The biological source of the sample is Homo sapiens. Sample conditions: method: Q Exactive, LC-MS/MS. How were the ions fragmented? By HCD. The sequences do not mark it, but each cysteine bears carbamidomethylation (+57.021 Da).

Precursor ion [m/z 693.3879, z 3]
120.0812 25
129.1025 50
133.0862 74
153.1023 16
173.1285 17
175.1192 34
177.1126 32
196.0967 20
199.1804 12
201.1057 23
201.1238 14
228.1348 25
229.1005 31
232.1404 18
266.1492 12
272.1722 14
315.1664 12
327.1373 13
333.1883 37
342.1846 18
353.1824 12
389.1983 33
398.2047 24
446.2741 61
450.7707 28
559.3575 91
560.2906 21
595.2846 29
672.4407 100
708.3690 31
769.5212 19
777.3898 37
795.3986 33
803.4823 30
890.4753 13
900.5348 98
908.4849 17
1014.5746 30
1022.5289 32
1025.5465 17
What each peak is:
175.1192	y1+
232.1404	y2+
333.1883	y3+
446.2741	y4+
559.3575	y5+
672.4407	y6+
803.4823	y7+
900.5348	y8+
450.7707	y8++
1014.5746	y9+
129.1025	a2+
173.1285	internal-LS-CO
201.1057	internal-PM-CO
201.1238	internal-LS
228.1348	internal-NL
229.1005	internal-PM
266.1492	internal-PPA
315.1664	internal-NLS
342.1846	internal-PML
353.1824	internal-PPAS
595.2846	internal-PPASQN
Sequence: GVPPASQNLSINPMLLLTGR
Chance of being right: 90%
Could also be: none found
PTMs: none | Elemental formula: C91H156N26O27S | Intensity explained: 61% | Cleavages seen: 9 of 19 | Organism: Homo sapiens | Neutral mass: 2077.142 Da